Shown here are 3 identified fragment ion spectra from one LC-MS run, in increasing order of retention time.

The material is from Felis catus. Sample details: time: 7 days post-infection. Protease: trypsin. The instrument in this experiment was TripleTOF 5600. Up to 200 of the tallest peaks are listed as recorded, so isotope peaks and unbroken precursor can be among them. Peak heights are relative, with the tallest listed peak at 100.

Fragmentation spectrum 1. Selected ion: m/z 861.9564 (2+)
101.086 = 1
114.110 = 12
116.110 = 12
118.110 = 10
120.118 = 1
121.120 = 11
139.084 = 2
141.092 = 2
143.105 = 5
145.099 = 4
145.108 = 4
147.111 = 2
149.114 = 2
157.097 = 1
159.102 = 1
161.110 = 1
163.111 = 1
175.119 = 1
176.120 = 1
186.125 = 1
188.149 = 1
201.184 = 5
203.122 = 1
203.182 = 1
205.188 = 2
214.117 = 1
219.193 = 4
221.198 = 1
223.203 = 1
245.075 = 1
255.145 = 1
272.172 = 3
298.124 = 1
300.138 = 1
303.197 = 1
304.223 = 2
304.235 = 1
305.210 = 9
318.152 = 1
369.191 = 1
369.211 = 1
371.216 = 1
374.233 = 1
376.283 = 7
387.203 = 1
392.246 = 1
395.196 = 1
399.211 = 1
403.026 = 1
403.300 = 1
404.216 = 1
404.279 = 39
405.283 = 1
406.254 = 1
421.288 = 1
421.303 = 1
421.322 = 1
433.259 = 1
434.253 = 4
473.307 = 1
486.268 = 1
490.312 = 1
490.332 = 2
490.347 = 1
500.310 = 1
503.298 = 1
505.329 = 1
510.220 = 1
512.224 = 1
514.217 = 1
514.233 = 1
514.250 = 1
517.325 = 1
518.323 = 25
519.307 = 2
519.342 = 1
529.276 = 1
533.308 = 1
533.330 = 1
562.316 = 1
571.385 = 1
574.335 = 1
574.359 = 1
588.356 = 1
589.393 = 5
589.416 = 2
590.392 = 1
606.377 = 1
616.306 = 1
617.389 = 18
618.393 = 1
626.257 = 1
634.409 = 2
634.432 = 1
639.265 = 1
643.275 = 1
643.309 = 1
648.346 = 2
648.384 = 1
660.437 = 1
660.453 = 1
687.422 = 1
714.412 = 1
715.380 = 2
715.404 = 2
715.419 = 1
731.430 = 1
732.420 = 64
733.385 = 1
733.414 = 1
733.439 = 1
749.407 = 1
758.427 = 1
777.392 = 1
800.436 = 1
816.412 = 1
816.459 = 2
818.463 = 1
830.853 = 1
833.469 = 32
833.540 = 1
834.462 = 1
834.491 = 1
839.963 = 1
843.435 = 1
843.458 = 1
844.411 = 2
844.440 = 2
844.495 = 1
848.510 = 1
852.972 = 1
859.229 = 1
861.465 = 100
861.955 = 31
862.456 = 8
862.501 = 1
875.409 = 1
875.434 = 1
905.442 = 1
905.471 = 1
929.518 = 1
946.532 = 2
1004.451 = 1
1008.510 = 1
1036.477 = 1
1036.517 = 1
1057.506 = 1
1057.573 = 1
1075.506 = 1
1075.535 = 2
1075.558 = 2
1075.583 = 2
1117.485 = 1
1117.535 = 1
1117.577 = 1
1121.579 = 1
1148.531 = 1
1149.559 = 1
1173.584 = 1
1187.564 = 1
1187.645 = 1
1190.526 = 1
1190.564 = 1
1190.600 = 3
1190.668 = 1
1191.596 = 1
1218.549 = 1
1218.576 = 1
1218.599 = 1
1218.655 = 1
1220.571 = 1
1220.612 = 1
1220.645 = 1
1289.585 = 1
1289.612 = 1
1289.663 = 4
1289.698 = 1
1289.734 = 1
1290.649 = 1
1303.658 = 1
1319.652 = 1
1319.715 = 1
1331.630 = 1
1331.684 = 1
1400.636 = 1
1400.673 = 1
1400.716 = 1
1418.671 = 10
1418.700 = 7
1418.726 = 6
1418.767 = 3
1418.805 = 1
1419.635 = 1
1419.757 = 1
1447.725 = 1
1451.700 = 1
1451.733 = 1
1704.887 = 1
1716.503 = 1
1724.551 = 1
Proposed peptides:
* [+304.2054]-EVDEQMLAVQTR - 0.90
Formula: C65[13C]7H123N20[15N]O25S; Explained intensity: 20%; Measured neutral mass: 1721.898 Da
Matched peaks:
114.11,reporter
116.11,reporter
118.11,reporter
120.12,reporter
121.12,reporter
175.12,y1
387.20,y3-17
406.25,a1
434.25,b1
486.27,y4-17
503.30,y4
505.33,a2
529.28,y9-18^2
533.33,b2
574.34,y5
648.35,b3
687.42,y6
777.39,b4
800.44,y7-18
818.46,y7
861.96,prec^2
862.46,prec^2 isotope
905.44,b5
946.53,y8
1036.48,b6
1075.56,y9
1121.58,a7
1149.56,b7
1190.60,y10
1191.60,y10 isotope
1220.61,b8
1289.66,y11
1419.76,a10
1447.73,b10

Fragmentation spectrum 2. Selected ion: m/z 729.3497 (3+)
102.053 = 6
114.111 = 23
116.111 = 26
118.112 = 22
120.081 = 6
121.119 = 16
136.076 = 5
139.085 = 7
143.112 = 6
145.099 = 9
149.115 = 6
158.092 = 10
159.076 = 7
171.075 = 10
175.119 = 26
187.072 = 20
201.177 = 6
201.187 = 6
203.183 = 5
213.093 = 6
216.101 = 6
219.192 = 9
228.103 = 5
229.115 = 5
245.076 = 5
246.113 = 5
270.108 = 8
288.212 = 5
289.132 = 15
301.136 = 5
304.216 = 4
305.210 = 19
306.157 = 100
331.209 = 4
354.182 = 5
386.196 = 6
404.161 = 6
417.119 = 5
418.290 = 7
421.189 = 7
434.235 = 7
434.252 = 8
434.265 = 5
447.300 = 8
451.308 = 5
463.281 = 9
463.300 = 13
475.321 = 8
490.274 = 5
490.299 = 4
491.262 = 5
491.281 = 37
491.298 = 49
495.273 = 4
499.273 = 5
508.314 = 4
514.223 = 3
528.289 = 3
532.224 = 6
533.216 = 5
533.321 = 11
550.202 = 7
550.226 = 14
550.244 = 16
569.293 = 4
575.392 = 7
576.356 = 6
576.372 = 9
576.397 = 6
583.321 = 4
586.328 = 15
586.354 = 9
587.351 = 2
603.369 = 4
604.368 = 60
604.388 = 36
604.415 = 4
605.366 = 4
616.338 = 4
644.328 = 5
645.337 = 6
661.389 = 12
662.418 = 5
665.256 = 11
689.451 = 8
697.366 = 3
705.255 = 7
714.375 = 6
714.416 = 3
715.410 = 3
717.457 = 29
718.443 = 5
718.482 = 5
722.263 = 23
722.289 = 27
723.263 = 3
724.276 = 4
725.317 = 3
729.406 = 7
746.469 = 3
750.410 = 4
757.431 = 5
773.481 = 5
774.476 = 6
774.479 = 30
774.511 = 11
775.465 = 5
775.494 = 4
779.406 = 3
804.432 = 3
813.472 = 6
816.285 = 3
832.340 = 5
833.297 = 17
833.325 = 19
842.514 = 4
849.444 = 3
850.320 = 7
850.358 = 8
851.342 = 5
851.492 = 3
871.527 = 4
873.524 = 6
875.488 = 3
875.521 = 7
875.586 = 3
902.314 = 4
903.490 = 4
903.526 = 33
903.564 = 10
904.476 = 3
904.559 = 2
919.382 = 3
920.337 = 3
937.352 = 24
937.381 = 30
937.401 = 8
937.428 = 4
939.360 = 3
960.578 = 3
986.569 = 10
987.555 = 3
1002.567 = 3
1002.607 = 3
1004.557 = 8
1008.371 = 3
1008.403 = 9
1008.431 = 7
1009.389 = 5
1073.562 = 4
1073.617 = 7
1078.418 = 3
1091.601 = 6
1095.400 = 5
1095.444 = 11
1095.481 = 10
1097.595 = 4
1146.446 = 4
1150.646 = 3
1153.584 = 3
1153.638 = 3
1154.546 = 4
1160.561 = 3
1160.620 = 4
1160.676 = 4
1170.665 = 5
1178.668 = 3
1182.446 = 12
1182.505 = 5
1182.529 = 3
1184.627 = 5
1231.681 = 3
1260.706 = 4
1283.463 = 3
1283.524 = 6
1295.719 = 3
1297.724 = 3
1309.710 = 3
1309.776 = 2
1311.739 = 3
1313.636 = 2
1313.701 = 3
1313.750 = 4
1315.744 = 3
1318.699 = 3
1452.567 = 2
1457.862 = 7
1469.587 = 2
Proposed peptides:
* [+304.2054]-WLLGETSSASQGDEDMR - 0.99
Formula: C84[13C]7H144N25[15N]O34S; Explained intensity: 48%; Measured neutral mass: 2185.027 Da
Matched peaks:
102.05,immonium E
114.11,reporter
116.11,reporter
118.11,reporter
121.12,reporter
158.09,y1-17
159.08,int SA
175.12,y1
187.07,int GE
245.08,int DE
289.13,y2-17
305.21,whole tag
306.16,y2
404.16,y3-17
421.19,y3
463.30,a1
491.30,b1
532.22,y4-18
550.23,y4
576.37,a2
586.35,b2-18
587.35,b2-18 isotope
604.37,b2
605.37,b2 isotope
665.26,y5
689.45,a3
705.26,y6-17
717.46,b3
722.29,y6
774.48,b4
832.34,y7-18
833.30,y7-17
850.32,y7
875.52,a5
903.53,b5
920.34,y8-17
937.38,y8
986.57,b6-18
1004.56,b6
1008.40,y9
1078.42,y10-17
1091.60,b7
1095.44,y10
1160.62,b8-18
1182.45,y11
1231.68,b9-18
1283.52,y12
1318.70,b10-18
1452.57,y14-17
1469.59,y14

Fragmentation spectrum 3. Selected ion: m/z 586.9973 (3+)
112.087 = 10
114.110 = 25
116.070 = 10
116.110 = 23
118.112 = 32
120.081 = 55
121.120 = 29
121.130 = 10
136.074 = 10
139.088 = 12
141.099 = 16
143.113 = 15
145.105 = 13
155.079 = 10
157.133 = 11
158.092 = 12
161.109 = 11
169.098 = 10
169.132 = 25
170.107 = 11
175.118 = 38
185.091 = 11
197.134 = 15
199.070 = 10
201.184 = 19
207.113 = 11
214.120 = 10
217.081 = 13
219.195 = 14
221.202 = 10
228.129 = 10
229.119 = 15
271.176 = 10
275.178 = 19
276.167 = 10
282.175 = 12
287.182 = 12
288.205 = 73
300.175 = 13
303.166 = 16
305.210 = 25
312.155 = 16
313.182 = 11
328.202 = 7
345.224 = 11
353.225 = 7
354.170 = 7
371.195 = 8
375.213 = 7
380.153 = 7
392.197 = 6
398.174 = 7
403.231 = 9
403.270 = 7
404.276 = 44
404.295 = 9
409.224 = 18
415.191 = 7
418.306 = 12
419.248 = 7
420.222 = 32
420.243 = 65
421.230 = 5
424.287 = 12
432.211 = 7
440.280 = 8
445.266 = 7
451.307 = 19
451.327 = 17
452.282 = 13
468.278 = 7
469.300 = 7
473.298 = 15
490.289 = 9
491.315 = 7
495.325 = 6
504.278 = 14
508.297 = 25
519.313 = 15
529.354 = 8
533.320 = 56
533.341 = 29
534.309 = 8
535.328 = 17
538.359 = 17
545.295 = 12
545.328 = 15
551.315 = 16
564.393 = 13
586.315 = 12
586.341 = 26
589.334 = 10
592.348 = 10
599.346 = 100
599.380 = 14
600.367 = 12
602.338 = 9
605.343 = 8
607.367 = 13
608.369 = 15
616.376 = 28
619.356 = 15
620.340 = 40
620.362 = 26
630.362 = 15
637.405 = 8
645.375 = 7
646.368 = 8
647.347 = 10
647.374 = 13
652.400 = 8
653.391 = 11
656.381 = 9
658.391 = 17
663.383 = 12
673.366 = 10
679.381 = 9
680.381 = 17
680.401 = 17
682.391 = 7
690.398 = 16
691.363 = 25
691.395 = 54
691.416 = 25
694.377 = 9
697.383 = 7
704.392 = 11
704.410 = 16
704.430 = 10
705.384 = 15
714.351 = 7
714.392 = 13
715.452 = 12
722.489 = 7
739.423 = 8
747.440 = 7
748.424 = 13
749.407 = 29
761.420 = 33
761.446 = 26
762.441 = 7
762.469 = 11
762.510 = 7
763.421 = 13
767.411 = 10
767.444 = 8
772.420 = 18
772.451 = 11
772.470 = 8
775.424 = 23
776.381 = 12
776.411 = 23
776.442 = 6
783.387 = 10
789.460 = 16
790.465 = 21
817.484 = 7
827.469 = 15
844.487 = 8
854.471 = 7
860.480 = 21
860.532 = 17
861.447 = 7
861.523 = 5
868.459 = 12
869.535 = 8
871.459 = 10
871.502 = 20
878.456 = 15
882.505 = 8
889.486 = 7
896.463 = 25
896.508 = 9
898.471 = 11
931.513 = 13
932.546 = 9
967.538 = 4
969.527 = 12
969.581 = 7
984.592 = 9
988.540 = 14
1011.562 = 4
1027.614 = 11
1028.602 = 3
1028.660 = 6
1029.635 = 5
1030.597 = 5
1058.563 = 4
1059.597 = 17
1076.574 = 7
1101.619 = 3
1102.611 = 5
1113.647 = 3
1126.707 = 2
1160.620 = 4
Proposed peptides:
* [+304.2054]-VSEAVAALDPVDLR - 0.99
Formula: C70[13C]7H131N20[15N]O25; Explained intensity: 23%; Measured neutral mass: 1757.970 Da
Matched peaks:
112.09,immonium R-17
114.11,reporter
116.11,reporter
118.11,reporter
121.12,reporter
158.09,y1-17
175.12,y1
271.18,y2-17
288.21,y2
300.18,y5^2
312.16,int DPV
371.20,int EAVA
403.23,y3
404.28,b1
473.30,b2-18
491.32,b2
599.35,y5
602.34,b3-18
620.36,b3
691.40,b4
714.39,y6
762.47,a5
772.45,b5-18
790.47,b5
827.47,y7
932.55,b7
969.53,y9
1027.61,b8-18